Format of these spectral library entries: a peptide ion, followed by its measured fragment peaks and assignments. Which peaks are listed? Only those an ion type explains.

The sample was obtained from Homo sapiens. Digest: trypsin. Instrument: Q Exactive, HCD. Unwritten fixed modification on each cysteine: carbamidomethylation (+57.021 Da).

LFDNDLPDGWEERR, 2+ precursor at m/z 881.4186
* 159.091 -> 5 [imm(W)]
* 175.119 -> 14 [y(1)]
* 233.164 -> 5 [a(2)]
* 331.221 -> 10 [y(2)]
* 460.265 -> 5 [y(3)]
* 522.745 -> 8 [y(8)²⁺]
* 579.288 -> 100 [y(9)²⁺]
* 588.228 -> 4 [b(5)-NH3]
* 605.257 -> 12 [b(5)]
* 636.801 -> 3 [y(10)²⁺]
* 693.821 -> 60 [y(11)²⁺]
* 701.311 -> 6 [b(6)-NH3]
* 718.338 -> 11 [b(6)]
* 751.332 -> 6 [y(12)²⁺]
* 814.394 -> 3 [y(6)-H2O]
* 815.380 -> 4 [b(7)]
* 824.875 -> 3 [y(13)²⁺]
* 832.405 -> 53 [y(6)]
* 872.407 -> 13 [parent-H2O²⁺]
* 872.900 -> 20 [parent-NH3²⁺]
* 930.417 -> 17 [b(8)]
* 947.440 -> 4 [y(7)]
* 1027.458 -> 19 [y(8)-NH3]
* 1044.487 -> 8 [y(8)]
* 1140.540 -> 3 [y(9)-NH3]
* 1157.572 -> 5 [y(9)]
* 1431.607 -> 4 [b(12)]
* 1587.715 -> 4 [b(13)]
Reliability: strong

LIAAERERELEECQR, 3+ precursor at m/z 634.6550
* 175.119 -> 22 [y(1)]
* 199.180 -> 46 [a(2)]
* 227.175 -> 16 [b(2)]
* 463.210 -> 9 [y(3)]
* 470.273 -> 12 [b(8)²⁺]
* 534.791 -> 14 [b(9)²⁺]
* 559.268 -> 10 [y(13)³⁺]
* 560.263 -> 16 [y(8)²⁺]
* 592.251 -> 6 [y(4)]
* 628.647 -> 17 [parent-H2O³⁺]
* 628.980 -> 36 [parent-NH3³⁺]
* 655.862 -> 17 [b(11)²⁺]
* 702.839 -> 6 [y(10)²⁺]
* 720.372 -> 12 [b(12)²⁺]
* 794.352 -> 9 [y(12)-NH3²⁺]
* 800.387 -> 5 [b(13)²⁺]
* 829.881 -> 100 [y(13)-NH3²⁺]
* 834.376 -> 5 [y(6)]
* 838.391 -> 22 [y(13)²⁺]
* 864.419 -> 15 [b(14)²⁺]
* 886.430 -> 22 [y(14)-NH3²⁺]
Reliability: very strong

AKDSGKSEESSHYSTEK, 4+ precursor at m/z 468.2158
* 129.102 -> 100 [y(1)-H2O]
* 130.086 -> 11 [y(1)-NH3]
* 136.076 -> 10 [imm(Y)]
* 147.113 -> 13 [y(1)]
* 175.071 -> 3 [internal SS]
* 183.113 -> 3 [b(2)-NH3]
* 186.124 -> 5 [internal GK]
* 189.087 -> 5 [internal ST]
* 200.139 -> 8 [b(2)]
* 217.082 -> 5 [internal SE]
* 258.144 -> 3 [y(2)-H2O]
* 276.156 -> 3 [y(2)]
* 315.166 -> 5 [b(3)]
* 377.204 -> 3 [y(3)]
* 382.682 -> 6 [y(6)²⁺]
* 388.181 -> 2 [internal KDSG]
* 415.191 -> 3 [b(12)³⁺]
* 426.201 -> 3 [y(7)²⁺]
* 428.518 -> 2 [y(11)³⁺]
* 450.459 -> 10 [y(16)⁴⁺]
* 450.709 -> 5 [y(16)⁴⁺ 13C]
* 459.217 -> 2 [b(5)]
* 463.714 -> 6 [parent-H2O⁴⁺]
* 463.963 -> 7 [parent-NH3⁴⁺]
* 464.235 -> 13 [y(4)]
* 490.224 -> 4 [y(13)³⁺]
* 519.234 -> 16 [y(14)³⁺]
* 525.230 -> 3 [y(9)-H2O²⁺]
* 534.236 -> 6 [y(9)²⁺]
* 557.576 -> 47 [y(15)³⁺]
* 589.749 -> 3 [y(10)-H2O²⁺]
* 590.248 -> 3 [y(10)-NH3²⁺]
* 598.757 -> 4 [y(10)²⁺]
* 600.274 -> 8 [y(16)³⁺]
* 622.279 -> 5 [b(12)²⁺]
* 627.299 -> 19 [y(5)]
* 642.272 -> 14 [y(11)²⁺]
* 734.828 -> 4 [y(13)²⁺]
* 764.358 -> 3 [y(6)]
* 851.382 -> 3 [y(7)]
* 938.419 -> 3 [y(8)]
Reliability: very strong

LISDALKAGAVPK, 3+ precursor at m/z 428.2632
* 101.107 -> 4 [imm(K)]
* 129.102 -> 38 [y(1)-H2O]
* 130.086 -> 5 [y(1)-NH3]
* 147.113 -> 15 [y(1)]
* 173.128 -> 3 [internal IS-CO]
* 199.180 -> 100 [a(2)]
* 200.103 -> 6 [internal AGA]
* 200.140 -> 3 [internal KA]
* 201.123 -> 5 [internal IS]
* 203.066 -> 9 [internal SD]
* 226.155 -> 18 [y(2)-H2O]
* 227.175 -> 17 [b(2)]
* 242.186 -> 3 [internal LK]
* 244.165 -> 97 [y(2)]
* 268.165 -> 3 [internal AVP]
* 274.103 -> 27 [internal SDA]
* 299.172 -> 5 [internal AGAV]
* 316.151 -> 3 [internal ISD]
* 328.197 -> 3 [internal KAGA]
* 335.715 -> 3 [y(7)²⁺]
* 343.234 -> 3 [y(3)]
* 387.187 -> 11 [internal ISDA]
* 392.258 -> 4 [y(8)²⁺]
* 471.292 -> 8 [y(5)]
* 485.291 -> 8 [y(10)²⁺]
* 500.274 -> 3 [b(5)]
* 519.803 -> 3 [y(11)-H2O²⁺]
* 528.806 -> 98 [y(11)²⁺]
* 542.329 -> 19 [y(6)]
* 585.347 -> 33 [y(12)²⁺]
* 670.423 -> 21 [y(7)]
* 783.506 -> 7 [y(8)]
* 854.542 -> 4 [y(9)]
* 969.566 -> 3 [y(10)]
Reliability: very strong